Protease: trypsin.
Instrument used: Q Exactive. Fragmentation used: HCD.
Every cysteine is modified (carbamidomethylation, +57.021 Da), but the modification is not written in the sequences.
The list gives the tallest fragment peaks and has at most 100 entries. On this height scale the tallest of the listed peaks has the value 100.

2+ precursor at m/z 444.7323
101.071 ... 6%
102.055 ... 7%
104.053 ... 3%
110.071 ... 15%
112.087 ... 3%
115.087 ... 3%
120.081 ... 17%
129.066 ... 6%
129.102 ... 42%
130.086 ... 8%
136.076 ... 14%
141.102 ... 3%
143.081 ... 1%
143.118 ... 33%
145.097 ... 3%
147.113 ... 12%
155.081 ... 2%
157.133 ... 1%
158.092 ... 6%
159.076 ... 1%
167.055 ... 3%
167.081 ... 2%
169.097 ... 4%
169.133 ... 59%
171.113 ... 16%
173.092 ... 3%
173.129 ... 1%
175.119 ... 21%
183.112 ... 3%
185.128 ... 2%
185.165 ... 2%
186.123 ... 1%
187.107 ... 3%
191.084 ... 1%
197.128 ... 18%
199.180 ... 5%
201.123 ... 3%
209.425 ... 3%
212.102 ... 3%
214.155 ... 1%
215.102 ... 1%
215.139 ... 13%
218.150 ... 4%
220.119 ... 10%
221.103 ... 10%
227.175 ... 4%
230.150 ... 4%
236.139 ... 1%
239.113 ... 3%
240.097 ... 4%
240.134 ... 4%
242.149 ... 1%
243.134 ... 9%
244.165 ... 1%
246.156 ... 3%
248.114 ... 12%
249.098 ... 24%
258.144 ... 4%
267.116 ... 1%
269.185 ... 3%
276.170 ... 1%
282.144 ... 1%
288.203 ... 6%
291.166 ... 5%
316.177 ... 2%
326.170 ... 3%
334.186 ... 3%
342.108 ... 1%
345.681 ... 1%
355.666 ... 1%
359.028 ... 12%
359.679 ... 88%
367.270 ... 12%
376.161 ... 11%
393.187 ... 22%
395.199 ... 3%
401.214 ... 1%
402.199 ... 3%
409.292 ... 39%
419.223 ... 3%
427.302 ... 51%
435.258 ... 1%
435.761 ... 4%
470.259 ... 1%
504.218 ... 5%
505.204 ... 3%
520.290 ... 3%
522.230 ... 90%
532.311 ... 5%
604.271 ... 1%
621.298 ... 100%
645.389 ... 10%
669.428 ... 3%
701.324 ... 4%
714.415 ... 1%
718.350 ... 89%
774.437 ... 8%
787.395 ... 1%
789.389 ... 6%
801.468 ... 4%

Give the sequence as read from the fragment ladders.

Taking the precursor at m/z 444.7323 with its charge of 2+, we get a neutral mass of 887.450 Da.

From the C-terminus, the y series, with water plus one proton (19.018) as its origin:
y1 175.119: +156.101 = R
y? 393.187: +218.068 = a gap consistent with A + M(+15.99), or M + S
y? 522.230: +129.043 = E
y? 621.298: +99.068 = V
y? 718.350: +97.052 = P
y? 789.389: +71.039 = A
What remains between the final y ion and the whole peptide (MH+)? 99.07 = V

From these steps alone: VAPVE(218.068 Da)R.

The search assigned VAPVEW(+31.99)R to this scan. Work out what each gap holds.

Gap 218.068 -> W(+31.99) (218.069)
Peptide mass: 887.450 Da (calculated).

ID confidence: fairly high
Peak annotations: 175.119 y1 | 393.187 y2 | 522.230 y3 | 621.298 y4 | 718.350 y5 | 359.679 y5++ | 789.389 y6 | 395.199 y6++ | 171.113 b2 | 158.092 y1-NH3 | 376.161 y2-NH3 | 504.218 y3-H2O | 505.204 y3-NH3 | 604.271 y4-NH3 | 701.324 y5-NH3 | 143.118 a2 | 141.102 int. AP-CO | 169.097 int. AP | 169.133 int. PV-CO | 197.128 int. PV | 326.170 int. PVE | 102.055 E immonium | 112.087 R-NH3 immonium